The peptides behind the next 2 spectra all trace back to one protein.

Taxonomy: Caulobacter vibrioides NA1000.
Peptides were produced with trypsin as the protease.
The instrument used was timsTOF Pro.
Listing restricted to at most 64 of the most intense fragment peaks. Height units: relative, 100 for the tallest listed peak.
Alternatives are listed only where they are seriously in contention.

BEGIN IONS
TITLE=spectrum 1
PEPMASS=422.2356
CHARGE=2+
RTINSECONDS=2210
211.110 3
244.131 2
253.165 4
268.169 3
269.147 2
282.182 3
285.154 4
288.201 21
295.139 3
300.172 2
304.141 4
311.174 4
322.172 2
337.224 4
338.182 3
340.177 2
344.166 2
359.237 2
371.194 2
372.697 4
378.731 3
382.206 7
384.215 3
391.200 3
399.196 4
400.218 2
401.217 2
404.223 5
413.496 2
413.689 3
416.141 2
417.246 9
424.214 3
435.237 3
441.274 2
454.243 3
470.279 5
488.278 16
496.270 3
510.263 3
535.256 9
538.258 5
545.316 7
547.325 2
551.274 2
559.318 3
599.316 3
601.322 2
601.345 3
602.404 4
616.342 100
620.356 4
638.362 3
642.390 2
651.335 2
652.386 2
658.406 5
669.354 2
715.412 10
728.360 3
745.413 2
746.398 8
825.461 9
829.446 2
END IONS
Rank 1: QVGAAELR, 0.99
Peak labels: 211.110 b2-NH3, 285.154 b3, 288.201 y2, 338.182 b4-H2O, 400.218 y3-NH3, 417.246 y3, 470.279 y4-H2O, 488.278 y4, 538.258 b6-H2O, 559.318 y5, 599.316 y6-NH3, 616.342 y6, 651.335 b7-H2O, 669.354 b7, 715.412 y7

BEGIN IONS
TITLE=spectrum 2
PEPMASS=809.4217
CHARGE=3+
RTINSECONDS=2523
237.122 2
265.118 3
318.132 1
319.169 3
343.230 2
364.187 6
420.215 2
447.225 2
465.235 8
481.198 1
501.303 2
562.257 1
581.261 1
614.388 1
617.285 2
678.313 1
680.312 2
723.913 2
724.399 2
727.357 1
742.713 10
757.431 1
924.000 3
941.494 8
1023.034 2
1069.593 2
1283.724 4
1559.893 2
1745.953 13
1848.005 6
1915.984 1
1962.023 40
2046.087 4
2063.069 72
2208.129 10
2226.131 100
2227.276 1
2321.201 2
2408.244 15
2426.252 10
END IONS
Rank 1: SLYTN[Deamidated]TWLYTIKPDDISAPVK, 0.95
Peak labels: 237.122 internal YT-CO, 265.118 internal YT, 318.132 internal TN[Deamidated]T, 343.230 y3, 364.187 b3, 447.225 b4-H2O, 465.235 b4, 501.303 y5, 562.257 b5-H2O, 614.388 y6, 742.713 y19+++, 924.000 y16++, 941.494 y9, 1023.034 y18-H2O++, 1069.593 y10, 1283.724 y12, 1745.953 y15, 1962.023 y17, 2063.069 y18, 2208.129 y19-H2O, 2226.131 y19, 2321.201 y20-H2O, 2426.252 p

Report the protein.
TonB-dependent receptor (CCNA_02910, A0A0H3CBS1).

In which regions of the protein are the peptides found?
QVGAAELR (61-68), SLYTNTWLYTIKPDDISAPVK (835-855).

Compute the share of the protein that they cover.
Covered residues: 29/979 (3%).